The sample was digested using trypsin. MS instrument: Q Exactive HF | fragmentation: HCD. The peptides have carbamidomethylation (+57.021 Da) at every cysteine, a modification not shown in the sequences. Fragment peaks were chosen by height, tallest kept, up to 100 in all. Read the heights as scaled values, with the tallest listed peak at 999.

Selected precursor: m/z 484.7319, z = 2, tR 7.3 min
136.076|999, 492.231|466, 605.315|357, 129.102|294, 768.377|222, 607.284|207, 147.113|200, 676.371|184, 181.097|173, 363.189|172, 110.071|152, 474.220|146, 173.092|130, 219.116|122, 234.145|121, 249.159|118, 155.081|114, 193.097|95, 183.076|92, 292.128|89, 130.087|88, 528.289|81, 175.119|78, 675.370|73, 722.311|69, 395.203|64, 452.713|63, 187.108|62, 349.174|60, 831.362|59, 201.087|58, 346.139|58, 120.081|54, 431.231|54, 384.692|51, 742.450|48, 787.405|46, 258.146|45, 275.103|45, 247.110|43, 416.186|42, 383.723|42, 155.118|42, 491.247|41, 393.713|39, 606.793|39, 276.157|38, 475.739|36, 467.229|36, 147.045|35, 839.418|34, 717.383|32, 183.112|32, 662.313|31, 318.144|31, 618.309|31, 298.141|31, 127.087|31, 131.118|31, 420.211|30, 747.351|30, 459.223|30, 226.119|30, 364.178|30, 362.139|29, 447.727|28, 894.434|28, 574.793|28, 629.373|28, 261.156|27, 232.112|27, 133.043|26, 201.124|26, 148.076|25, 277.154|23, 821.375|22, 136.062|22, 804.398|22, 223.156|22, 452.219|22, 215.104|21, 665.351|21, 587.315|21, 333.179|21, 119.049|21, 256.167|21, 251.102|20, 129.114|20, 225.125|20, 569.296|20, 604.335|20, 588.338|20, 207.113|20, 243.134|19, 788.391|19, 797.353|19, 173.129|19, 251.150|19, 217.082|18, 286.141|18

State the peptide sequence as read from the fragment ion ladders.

Precursor m/z 484.7319, charge 2+, neutral mass 967.449 Da.

y-ion series, C-terminus onward, starting at 19.018 (water plus a proton):
y1 147.113: +128.095 = K
y2 276.157: +129.044 = E
y3 363.189: +87.032 = S
y4 492.231: +129.042 = E
y5 605.315: +113.084 = L/I
y6 768.377: +163.062 = Y
y7 839.418: +71.041 = A
From the last y ion up to MH+: 129.04 = E

The matched peptide is EAYIESEK, calculated mass 967.450 Da. The ladders do not distinguish L from I.

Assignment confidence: secure
Explained peaks:
147.113 y1
276.157 y2
363.189 y3
492.231 y4
605.315 y5
768.377 y6
384.692 y6(2+)
839.418 y7
420.211 y7(2+)
201.087 b2
129.102 y1-H2O
130.087 y1-NH3
258.146 y2-H2O
474.220 y4-H2O
183.076 b2-H2O
346.139 b3-H2O
459.223 b4-H2O
173.092 a2
217.082 ES internal
225.125 IE-H2O internal
243.134 IE internal
249.159 YI-CO internal
277.154 YI internal
136.076 imm. Y